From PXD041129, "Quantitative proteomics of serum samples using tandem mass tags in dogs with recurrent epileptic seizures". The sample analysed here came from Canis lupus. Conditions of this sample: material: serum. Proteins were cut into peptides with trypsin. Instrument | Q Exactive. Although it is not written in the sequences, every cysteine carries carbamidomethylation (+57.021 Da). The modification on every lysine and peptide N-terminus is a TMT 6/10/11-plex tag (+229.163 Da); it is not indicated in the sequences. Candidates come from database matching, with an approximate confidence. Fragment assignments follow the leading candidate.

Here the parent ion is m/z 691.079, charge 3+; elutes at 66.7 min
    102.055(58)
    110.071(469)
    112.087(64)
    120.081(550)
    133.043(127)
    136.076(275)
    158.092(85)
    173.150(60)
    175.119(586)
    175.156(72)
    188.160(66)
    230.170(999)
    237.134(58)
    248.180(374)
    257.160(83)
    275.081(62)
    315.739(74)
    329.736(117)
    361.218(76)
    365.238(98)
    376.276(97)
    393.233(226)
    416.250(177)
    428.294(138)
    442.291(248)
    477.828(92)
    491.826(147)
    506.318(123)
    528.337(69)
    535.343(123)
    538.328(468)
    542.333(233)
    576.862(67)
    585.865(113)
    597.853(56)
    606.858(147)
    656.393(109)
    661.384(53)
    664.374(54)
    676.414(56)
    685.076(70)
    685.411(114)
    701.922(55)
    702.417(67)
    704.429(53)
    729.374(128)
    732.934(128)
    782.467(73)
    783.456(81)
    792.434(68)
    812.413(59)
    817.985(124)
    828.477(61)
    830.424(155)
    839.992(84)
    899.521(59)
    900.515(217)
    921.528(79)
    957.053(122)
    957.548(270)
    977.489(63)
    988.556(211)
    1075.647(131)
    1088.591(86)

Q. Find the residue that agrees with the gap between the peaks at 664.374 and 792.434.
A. Peak-to-peak difference 128.060; matches glutamine (Q), residue mass 128.059.

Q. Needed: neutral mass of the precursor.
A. 2070.215 Da, which is the difference m/z − 1.00728 multiplied by 3.

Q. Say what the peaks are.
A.
112.087,imm R-NH3
136.076,imm Y
158.092,y1-NH3+
175.119,y1+
230.170,whole tag
257.160,y2-NH3+
365.238,a1+
393.233,b1+
506.318,b2+
542.333,b5++
664.374,y6+
685.076,parent-H2O+++
685.411,parent-H2O+++ isotope
701.922,y11++
704.429,b8++
732.934,b9++
782.467,b10++
783.456,y12++
792.434,y7+
817.985,b11++
839.992,y13++
899.521,b12++
988.556,y9+

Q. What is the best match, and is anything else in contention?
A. YIYGKPVQGVAYVR
ID confidence: 90%

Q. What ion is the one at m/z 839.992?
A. The m/z 839.992 peak is y13++, meaning the last 13 residues (IYGKPVQGVAYVR), charge 2+.

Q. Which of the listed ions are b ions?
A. b1, b2, b5, b8, b9, b10, b11 and b12.

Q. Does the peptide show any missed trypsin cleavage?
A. No missed sites.

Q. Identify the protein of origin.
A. C4a anaphylatoxin (LOC481722, A0A8P0PB17), residues 422 to 435; it is shared, with other genes numbering 1.